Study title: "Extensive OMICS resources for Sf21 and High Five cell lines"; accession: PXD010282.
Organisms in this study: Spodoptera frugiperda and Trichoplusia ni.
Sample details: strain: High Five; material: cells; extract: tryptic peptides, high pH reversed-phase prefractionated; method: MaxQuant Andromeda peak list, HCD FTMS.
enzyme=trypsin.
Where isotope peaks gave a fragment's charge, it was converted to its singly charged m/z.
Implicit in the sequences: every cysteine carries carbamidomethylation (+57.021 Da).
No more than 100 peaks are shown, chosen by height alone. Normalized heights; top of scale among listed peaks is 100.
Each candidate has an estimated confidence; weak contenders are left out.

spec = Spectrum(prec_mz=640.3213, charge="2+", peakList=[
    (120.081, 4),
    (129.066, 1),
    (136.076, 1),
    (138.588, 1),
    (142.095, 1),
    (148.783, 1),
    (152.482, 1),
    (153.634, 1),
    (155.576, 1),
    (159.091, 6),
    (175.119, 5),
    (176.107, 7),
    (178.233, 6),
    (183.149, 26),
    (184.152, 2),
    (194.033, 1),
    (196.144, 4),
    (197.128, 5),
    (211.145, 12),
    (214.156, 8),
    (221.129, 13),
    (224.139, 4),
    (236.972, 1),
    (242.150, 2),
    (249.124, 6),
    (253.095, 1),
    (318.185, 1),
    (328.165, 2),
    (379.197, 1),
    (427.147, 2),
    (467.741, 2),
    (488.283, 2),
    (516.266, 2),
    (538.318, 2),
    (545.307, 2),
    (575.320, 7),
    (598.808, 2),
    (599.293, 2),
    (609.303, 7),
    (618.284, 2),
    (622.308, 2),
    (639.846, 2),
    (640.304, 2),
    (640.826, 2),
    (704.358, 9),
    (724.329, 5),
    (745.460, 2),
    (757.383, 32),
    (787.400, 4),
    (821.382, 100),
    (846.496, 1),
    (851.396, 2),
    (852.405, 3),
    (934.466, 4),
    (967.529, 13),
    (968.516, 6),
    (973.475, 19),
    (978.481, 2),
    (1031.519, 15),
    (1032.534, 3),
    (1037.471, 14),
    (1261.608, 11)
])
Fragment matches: y1 +R 175.119, y5 609.303, y6 +D 724.329, y7 +P 821.382, y8 +L 934.466, y8++ 467.741, y9 +P 1031.519, y9++ 516.266, b2 +FT 249.124, y5-CH4SO 545.307, y7-CH4SO 757.383, b3-H2O 328.165, a2 221.129, a3 318.185, PL-CO internal 183.149, PL internal 211.145, imm F 120.081, PL-CO internal isotope 184.152
Proposed peptides:
1. FTPLPDSM(ox)LSR [99%]
Modified residues: oxidation on M8
Elemental formula: C56H90N14O18S
Theoretical neutral mass: 1278.6278 Da
Matched intensity: 58%
Species: Trichoplusia ni